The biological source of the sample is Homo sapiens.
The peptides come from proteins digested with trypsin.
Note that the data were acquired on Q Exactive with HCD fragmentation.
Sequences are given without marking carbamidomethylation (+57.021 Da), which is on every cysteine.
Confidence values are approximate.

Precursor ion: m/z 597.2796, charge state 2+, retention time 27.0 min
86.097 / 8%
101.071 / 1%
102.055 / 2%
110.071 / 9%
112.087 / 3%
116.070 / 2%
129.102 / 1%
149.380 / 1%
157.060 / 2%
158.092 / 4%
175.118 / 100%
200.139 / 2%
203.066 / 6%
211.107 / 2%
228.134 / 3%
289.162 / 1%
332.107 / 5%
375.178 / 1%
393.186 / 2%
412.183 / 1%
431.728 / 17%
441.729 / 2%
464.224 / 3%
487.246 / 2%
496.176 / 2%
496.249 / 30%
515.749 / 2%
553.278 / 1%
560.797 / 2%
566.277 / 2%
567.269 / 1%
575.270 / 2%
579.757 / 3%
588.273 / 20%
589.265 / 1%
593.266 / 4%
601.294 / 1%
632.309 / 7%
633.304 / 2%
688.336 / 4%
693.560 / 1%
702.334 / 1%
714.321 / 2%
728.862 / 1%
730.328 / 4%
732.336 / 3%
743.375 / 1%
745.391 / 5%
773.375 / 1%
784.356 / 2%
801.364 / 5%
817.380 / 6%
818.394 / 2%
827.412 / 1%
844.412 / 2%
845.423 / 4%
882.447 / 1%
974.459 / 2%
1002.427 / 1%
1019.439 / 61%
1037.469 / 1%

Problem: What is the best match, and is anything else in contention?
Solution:
* SDELREAW(diox)R | 0.90

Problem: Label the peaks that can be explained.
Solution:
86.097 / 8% Imm-L/I
101.071 / 1% unassigned
102.055 / 2% Imm-E
110.071 / 9% unassigned
112.087 / 3% Imm-R-NH3
116.070 / 2% unassigned
129.102 / 1% unassigned
149.380 / 1% unassigned
157.060 / 2% unassigned
158.092 / 4% y1-NH3
175.118 / 100% y1
200.139 / 2% unassigned
203.066 / 6% b2
211.107 / 2% unassigned
228.134 / 3% unassigned
289.162 / 1% unassigned
332.107 / 5% b3
375.178 / 1% y2-H2O
393.186 / 2% y2
412.183 / 1% unassigned
431.728 / 17% y6++
441.729 / 2% unassigned
464.224 / 3% y3
487.246 / 2% y7-H2O++
496.176 / 2% unassigned
496.249 / 30% y7++
515.749 / 2% unassigned
553.278 / 1% unassigned
560.797 / 2% unassigned
566.277 / 2% unassigned
567.269 / 1% unassigned
575.270 / 2% unassigned
579.757 / 3% unassigned
588.273 / 20% precursor-H2O++
589.265 / 1% unassigned
593.266 / 4% y4
601.294 / 1% b5
632.309 / 7% unassigned
633.304 / 2% unassigned
688.336 / 4% unassigned
693.560 / 1% unassigned
702.334 / 1% a6
714.321 / 2% unassigned
728.862 / 1% unassigned
730.328 / 4% b6
732.336 / 3% y5-NH3
743.375 / 1% unassigned
745.391 / 5% unassigned
773.375 / 1% a7
784.356 / 2% unassigned
801.364 / 5% b7
817.380 / 6% unassigned
818.394 / 2% unassigned
827.412 / 1% unassigned
844.412 / 2% unassigned
845.423 / 4% y6-NH3
882.447 / 1% unassigned
974.459 / 2% y7-NH3
1002.427 / 1% unassigned
1019.439 / 61% b8
1037.469 / 1% unassigned

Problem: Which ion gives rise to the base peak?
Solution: What appears at m/z 175.118 is y1, namely the last residue (R), charge 1+.

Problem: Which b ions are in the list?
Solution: b2, b3, b5, b6, b7 and b8.